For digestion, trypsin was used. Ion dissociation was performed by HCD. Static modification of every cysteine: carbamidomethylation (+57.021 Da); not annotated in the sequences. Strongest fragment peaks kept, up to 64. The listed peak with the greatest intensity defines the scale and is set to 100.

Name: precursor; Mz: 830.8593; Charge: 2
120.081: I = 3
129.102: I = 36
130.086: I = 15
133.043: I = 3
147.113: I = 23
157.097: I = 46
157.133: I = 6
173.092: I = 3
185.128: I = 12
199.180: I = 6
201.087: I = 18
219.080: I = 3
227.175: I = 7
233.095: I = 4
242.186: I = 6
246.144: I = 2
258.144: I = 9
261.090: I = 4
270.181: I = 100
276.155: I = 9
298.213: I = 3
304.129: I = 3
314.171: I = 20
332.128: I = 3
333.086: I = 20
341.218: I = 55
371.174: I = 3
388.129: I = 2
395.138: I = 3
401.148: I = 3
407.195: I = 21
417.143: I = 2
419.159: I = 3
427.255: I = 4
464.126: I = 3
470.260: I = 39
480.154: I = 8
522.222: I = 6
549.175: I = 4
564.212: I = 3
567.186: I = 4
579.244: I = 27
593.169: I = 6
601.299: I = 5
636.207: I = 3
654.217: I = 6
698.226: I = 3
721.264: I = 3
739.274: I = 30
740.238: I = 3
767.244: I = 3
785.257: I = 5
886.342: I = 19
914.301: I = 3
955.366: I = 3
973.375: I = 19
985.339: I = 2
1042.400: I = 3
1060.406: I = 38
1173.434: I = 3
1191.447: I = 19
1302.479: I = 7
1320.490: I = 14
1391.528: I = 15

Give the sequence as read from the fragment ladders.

The neutral mass of the precursor (m/z 830.8593, 2+) is 1659.704 Da.

Reading from the C-terminal end, the y series starts at water plus a proton (19.018):
y1 147.113: +128.095 = K
y2 276.155: +129.042 = E
y3 407.195: +131.040 = M
y4 522.222: +115.027 = D
y5 579.244: +57.022 = G
y6 739.274: +160.030 = C(+57.02)
y7 886.342: +147.068 = F
y8 973.375: +87.033 = S
y9 1060.406: +87.031 = S
y10 1191.447: +131.041 = M
y11 1320.490: +129.043 = E
y12 1391.528: +71.038 = A
Between the last y ion and the whole peptide (MH+): 269.18 = a gap that may be L/I + R (this step gives no order)

The b series goes from the N-terminus, and its starting value is a proton (1.007):
b? 157.097: +156.090 = a gap that may be R, or G + V (this step gives no order)
b? 270.181: +113.084 = L/I
b? 341.218: +71.037 = A
b? 470.260: +129.042 = E
b? 601.299: +131.039 = M

What the steps support is [156.090]LAEMSSFCGDMEK; they leave the rest open. I and L are not distinguished.

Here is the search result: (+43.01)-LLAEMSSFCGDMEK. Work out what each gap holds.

(+43.01)-L weighs 156.090, for the gap of 156.090.
The peptide's calculated mass is 1659.694 Da.

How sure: 90%
Annotated peaks:
- 147.113: y1+
- 276.155: y2+
- 407.195: y3+
- 522.222: y4+
- 579.244: y5+
- 739.274: y6+
- 886.342: y7+
- 973.375: y8+
- 1060.406: y9+
- 1191.447: y10+
- 1320.490: y11+
- 1391.528: y12+
- 157.097: b1+
- 270.181: b2+
- 341.218: b3+
- 470.260: b4+
- 601.299: b5+
- 130.086: y1-NH3+
- 258.144: y2-H2O+
- 721.264: y6-H2O+
- 955.366: y8-H2O+
- 1042.400: y9-H2O+
- 1173.434: y10-H2O+
- 1302.479: y11-H2O+
- 129.102: a1+
- 242.186: a2+
- 157.133: int LA-CO
- 173.092: int AE-CO
- 185.128: int LA
- 201.087: int AE
- 219.080: int MS
- 233.095: int EM-CO
- 261.090: int EM
- 314.171: int LAE
- 332.128: int AEM
- 333.086: int CGD
- 395.138: int SFC
- 419.159: int AEMS
- 464.126: int CGDM
- 480.154: int FCGD
- 120.081: immonium F
- 133.043: immonium C(cam)